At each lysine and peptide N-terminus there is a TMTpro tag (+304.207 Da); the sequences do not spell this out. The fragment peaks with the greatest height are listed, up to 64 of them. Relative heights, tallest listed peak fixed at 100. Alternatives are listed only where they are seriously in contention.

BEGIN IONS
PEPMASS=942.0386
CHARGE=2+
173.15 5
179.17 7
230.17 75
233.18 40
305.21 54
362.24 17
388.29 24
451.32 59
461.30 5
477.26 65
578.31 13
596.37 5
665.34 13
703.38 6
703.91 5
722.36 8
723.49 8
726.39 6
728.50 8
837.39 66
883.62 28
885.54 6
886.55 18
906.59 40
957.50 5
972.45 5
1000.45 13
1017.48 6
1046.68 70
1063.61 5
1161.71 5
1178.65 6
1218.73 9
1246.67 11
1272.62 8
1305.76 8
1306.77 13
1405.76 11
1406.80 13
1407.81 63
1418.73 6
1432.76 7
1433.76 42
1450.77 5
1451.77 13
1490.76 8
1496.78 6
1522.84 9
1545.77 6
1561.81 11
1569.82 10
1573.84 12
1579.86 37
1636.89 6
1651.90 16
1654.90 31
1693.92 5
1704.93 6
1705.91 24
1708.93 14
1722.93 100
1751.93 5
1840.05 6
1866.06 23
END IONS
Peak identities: y1 (451.32) | y2 (883.62) | y3 (1046.68) | y4 (1161.71) | y5 (1218.73) | y6 (1305.76) | y7 (1406.80) | y7²⁺ (703.91) | b1 (362.24) | b2 (477.26) | b3 (578.31) | b4 (665.34) | b5 (722.36) | b6 (837.39) | b7 (1000.45) | b8 (1432.76) | a7 (972.45) | cleaved tag (305.21) | y6 M+1 (1306.77)
ID: GDTSGDYKK - 0.99
PTMs: only the fixed ones
Molecular formula: C64[13C]21H138N14[15N]6O26
Theoretical neutral mass: 1882.0618 Da
Precursor error: +0.5 ppm
Intensity explained: 38%
From protein: Annexin A5 (Anxa5, P48036)
Organism: Mus musculus
Observed mass: 1882.063 Da
Order not fixed by the main ion series: none

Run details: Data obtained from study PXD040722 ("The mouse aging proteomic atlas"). Taxon: Mus musculus. Recorded for this sample: strain: C57BL/6J; genotype: wild type; mixed in run: ages 6, 15, 24 and 30 months. The peptides result from digestion with trypsin. Spectra from Orbitrap Fusion Lumos.